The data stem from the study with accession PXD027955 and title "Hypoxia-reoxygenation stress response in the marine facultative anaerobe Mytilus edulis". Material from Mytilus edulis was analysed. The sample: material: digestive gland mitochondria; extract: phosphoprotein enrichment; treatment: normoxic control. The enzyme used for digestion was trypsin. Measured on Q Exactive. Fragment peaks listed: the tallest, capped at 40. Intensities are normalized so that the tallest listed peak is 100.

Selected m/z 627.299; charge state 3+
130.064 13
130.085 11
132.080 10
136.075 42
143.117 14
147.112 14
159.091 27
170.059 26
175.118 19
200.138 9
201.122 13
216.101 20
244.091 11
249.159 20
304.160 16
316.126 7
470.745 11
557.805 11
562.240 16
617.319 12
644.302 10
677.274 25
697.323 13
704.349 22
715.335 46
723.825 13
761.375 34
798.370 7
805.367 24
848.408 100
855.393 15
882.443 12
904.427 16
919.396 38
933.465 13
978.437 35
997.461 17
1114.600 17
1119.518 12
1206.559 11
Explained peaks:
- 147.112: y_1
- 617.319: y_5
- 704.349: y_6
- 761.375: y_7
- 848.408: y_8
- 200.138: b_2
- 644.302: b_5
- 715.335: b_6
- 919.396: b_8
- 1119.518: b_10
- 130.085: y_1-NH3
- 697.323: b_6-H2O
- 798.370: b_7-CH4SO
- 855.393: b_8-CH4SO
- 201.122: int LS
- 244.091: int NE
- 316.126: int WE
- 159.091: Imm-W
What it could be:
* KAWEEAM[+15.9949]GLSGSNENIK, probability 0.99
Mods: oxidation on M7
Theoretical neutral mass: 1878.8782 Da
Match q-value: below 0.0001
Source protein: SEPT7 (MEDL_45425, A0A8S3TVI5)
Location: 598-614
Protein's organism: Mytilus edulis
Precursor neutral mass: 1878.875 Da